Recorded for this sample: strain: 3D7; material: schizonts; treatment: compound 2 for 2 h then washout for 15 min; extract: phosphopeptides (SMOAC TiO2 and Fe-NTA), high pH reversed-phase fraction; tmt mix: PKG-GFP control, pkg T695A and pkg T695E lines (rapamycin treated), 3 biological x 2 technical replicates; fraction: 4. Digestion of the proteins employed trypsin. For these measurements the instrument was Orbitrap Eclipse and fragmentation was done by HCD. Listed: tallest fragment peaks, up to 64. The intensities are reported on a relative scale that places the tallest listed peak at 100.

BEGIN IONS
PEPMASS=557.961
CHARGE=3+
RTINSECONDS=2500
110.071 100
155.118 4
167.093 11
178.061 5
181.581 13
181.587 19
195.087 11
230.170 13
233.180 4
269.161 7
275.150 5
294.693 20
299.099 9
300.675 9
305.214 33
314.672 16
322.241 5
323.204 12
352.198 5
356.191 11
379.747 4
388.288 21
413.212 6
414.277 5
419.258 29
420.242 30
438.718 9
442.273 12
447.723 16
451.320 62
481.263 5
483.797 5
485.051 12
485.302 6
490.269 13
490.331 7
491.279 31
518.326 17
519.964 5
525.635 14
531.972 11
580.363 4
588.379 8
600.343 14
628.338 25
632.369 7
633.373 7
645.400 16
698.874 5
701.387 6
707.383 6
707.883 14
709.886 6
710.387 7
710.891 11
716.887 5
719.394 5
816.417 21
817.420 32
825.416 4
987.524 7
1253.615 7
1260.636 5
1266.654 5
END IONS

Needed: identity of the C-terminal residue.
K, lysine.

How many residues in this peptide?
Residues: 9.

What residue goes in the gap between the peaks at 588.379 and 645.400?
A difference of 57.021 is observed; it matches glycine (G), residue mass 57.021.

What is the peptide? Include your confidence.
[+304.2071]-NVNS[+79.9663]DIGHK[+304.2071]
Probability: 0.99

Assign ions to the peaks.
110.071 immonium H
294.693 y2++
305.214 cleaved tag
323.204 y3++
379.747 y4++
419.258 b1
451.320 y1
490.331 a2
518.326 b2
588.379 y2
632.369 b3
645.400 y3
701.387 b4-H3PO4
816.417 b5-H3PO4
1253.615 y8